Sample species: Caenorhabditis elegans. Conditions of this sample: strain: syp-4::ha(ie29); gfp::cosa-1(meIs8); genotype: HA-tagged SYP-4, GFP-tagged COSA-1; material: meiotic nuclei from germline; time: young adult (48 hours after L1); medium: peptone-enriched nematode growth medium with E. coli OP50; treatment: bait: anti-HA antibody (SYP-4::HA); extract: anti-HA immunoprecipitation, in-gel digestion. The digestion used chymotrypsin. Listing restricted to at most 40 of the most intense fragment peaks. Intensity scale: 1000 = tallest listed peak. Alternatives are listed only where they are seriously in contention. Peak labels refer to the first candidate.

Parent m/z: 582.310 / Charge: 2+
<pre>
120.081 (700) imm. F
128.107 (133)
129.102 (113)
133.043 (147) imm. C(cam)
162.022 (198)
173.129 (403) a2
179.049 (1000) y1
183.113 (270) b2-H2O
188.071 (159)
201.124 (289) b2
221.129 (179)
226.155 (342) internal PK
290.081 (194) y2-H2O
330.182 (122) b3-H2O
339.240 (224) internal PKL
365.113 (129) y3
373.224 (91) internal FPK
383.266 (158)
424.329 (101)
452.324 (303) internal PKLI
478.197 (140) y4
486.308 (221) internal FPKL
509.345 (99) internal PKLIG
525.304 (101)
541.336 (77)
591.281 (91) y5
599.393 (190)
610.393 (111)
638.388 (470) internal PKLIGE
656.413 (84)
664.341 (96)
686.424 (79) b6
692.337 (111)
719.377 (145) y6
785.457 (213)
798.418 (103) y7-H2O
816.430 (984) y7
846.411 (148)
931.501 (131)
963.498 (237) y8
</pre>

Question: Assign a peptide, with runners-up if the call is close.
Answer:
- VTFPKLIGEC[Carbamidomethyl] - confident, 99%